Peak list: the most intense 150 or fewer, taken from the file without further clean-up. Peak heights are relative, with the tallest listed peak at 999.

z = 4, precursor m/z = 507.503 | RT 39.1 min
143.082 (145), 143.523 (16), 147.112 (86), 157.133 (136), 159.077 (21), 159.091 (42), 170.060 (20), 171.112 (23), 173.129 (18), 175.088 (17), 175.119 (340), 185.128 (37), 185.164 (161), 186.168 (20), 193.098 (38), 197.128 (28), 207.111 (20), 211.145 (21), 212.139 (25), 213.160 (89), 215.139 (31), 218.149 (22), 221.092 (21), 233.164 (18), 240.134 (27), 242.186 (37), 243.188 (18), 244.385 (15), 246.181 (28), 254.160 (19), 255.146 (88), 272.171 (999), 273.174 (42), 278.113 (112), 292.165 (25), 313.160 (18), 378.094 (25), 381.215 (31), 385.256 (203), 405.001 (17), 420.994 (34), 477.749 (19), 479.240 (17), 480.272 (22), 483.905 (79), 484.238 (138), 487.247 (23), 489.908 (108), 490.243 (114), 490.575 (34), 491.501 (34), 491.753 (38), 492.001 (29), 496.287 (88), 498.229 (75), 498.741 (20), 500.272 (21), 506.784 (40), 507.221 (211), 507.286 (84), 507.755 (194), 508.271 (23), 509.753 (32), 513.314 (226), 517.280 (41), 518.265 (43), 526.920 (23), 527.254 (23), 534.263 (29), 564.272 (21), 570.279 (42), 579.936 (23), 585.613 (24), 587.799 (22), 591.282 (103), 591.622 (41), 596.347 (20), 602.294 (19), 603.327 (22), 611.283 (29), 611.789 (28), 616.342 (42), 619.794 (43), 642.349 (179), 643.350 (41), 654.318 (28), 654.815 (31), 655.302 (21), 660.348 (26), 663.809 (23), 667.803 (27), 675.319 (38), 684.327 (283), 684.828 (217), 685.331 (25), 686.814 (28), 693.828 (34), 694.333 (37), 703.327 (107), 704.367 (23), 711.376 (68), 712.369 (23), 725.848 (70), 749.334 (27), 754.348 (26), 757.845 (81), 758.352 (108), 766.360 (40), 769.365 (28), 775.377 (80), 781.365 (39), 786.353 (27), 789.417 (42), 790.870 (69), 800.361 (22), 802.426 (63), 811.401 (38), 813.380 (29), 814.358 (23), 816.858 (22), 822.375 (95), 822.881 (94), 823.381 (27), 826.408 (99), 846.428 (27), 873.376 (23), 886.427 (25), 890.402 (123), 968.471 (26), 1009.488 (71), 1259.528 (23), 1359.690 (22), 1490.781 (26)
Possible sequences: {"AALKEEFGYKN[+0.9840]DM[+15.9949]QIPR": "99%"}
Theoretical neutral mass: 2025.9830 Da; Share of listed intensity explained: 56%; Source protein: Large ribosomal subunit protein uL5 (rplE, A1B039); Protein positions: 21-37; Protein's organism: Paracoccus denitrificans; Measured neutral mass: 2025.983 Da; Residues whose order the peaks leave open: none
Peak assignments:
y1 +R	175.119
y2 +P	272.171
y3 +I	385.256
y4 +Q	513.314
y5 +M[+15.9949]	660.348
y6 +D	775.377
y7 +N[+0.9840]	890.402
y8^2 +K	509.753
y9^2 +Y	591.282
y10^2 +G	619.794
y13^2 +EEF	822.375
y14^2 +K	886.427
b2 +AA	143.082
b6	642.349
b7 +F	789.417
b8 +G	846.428
b12^2	684.327
b13^2 +M[+15.9949]	757.845
y2-H2O	254.160
y2-NH3	255.146
y4-NH3	496.287
y5-CH4SO	596.347
y6-CH4SO	711.376
y6-NH3	758.352
y7-CH4SO	826.408
y7-NH3	873.376
y10-CH4SO^2	587.799
y10-NH3^2	611.283
b6-NH3^2	313.160
b12-H2O^2	675.319
b13-NH3^2	749.334
precursor-CH4SO^4	491.501
internal AL-CO	157.133
internal AL	185.128
internal GY-CO	193.098
internal IP	211.145
internal GY	221.092
internal LK	242.186
internal YK	292.165
internal N[+0.9840]DM[+15.9949]	378.094
internal LKEE	500.272
y2 isotope	273.174
precursor-CH4SO^4 isotope	491.753
precursor-CH4SO^4 2nd isotope	492.001
y10-NH3^2 isotope	611.789
b6 isotope	643.350
b12^2 isotope	684.828
b12^2 2nd isotope	685.331
y13^2 isotope	822.881
y13^2 2nd isotope	823.381

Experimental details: The material is from Paracoccus denitrificans SD1. Recorded for this sample: material: cells. Digestion protease: trypsin. Spectra from Orbitrap Exploris 480, fragmentation method HCD.